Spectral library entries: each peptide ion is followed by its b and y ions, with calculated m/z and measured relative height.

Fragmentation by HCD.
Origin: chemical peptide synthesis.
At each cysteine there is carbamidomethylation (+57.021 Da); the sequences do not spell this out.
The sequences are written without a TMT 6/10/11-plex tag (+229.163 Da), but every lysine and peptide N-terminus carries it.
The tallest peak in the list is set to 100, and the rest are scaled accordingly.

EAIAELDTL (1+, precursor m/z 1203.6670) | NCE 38
233.15 [1%] <y2>
359.21 [61%] <b1>
430.25 [100%] <b2>
543.33 [60%] <b3>
614.37 [44%] <b4>
743.41 [40%] <b5>
856.50 [5%] <b6>
971.52 [13%] <b7>
1072.57 [1%] <b8>

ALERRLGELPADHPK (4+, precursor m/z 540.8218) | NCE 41
237.17 [19%] <y2 2+>
301.21 [3%] <b1>
305.70 [3%] <y3 2+>
376.28 [47%] <y1>
385.57 [4%] <b8 3+>
414.29 [3%] <b2>
423.26 [3%] <b9 3+>
455.61 [4%] <b10 3+>
473.33 [100%] <y2>
479.29 [3%] <b11 3+>
517.63 [57%] <b12 3+>
539.98 [1%] <y12 3+>
543.33 [6%] <b3>
563.32 [6%] <b13 3+>
577.85 [14%] <b8 2+>
610.39 [3%] <y3>
634.39 [4%] <b9 2+>
682.91 [3%] <b10 2+>
718.43 [6%] <b11 2+>
775.95 [44%] <b12 2+>
796.45 [1%] <y5>
844.48 [1%] <b13 2+>
893.50 [1%] <y6>

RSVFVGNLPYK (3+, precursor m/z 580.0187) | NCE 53
193.64 [13%] <b1 2+>
237.16 [29%] <b2 2+>
286.69 [8%] <b3 2+>
360.22 [25%] <b4 2+>
376.28 [100%] <y1>
386.27 [17%] <b1>
409.76 [9%] <b5 2+>
438.27 [19%] <b6 2+>
473.30 [8%] <b2>
495.29 [9%] <b7 2+>
539.34 [77%] <y2>
572.37 [14%] <b3>
636.39 [34%] <y3>
719.44 [17%] <b4>
818.51 [4%] <b5>
875.53 [11%] <b6>
989.57 [11%] <b7>

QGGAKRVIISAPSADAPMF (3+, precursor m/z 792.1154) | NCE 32
120.08 [4%] <F immonium>
166.09 [3%] <y1>
297.13 [10%] <y2>
358.23 [1%] <b1>
394.18 [31%] <y3>
465.22 [3%] <y4>
634.91 [3%] <b8 2+>
691.46 [3%] <b9 2+>
734.97 [5%] <b10 2+>
770.49 [13%] <b11 2+>
819.02 [1%] <b12 2+>
862.53 [6%] <b13 2+>
898.05 [4%] <b14 2+>
955.56 [100%] <b15 2+>
991.08 [53%] <b16 2+>
1105.13 [1%] <b18 2+>

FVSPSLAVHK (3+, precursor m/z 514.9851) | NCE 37
257.17 [88%] <y2 2+>
306.71 [13%] <y3 2+>
342.22 [6%] <y4 2+>
376.28 [88%] <y1>
377.24 [9%] <b1>
398.77 [2%] <y5 2+>
476.31 [22%] <b2>
490.81 [4%] <y7 2+>
513.33 [100%] <y2>
534.32 [4%] <y8 2+>
563.34 [42%] <b3>
584.34 [1%] <b9 2+>
612.40 [25%] <y3>
683.44 [21%] <y4>
747.42 [63%] <b5>
796.52 [2%] <y5>
860.51 [24%] <b6>
883.56 [3%] <y6>
931.55 [29%] <b7>
980.61 [2%] <y7>
1030.61 [8%] <b8>

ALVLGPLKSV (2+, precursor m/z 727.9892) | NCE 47
301.21 [96%] <b1>
414.29 [100%] <b2>
513.36 [54%] <b3>
562.38 [14%] <y3>
626.44 [16%] <b4>
675.46 [2%] <y4>
683.47 [14%] <b5>
772.51 [9%] <y5>
829.53 [13%] <y6>
893.60 [1%] <b7>
942.62 [6%] <y7>
1041.69 [1%] <y8>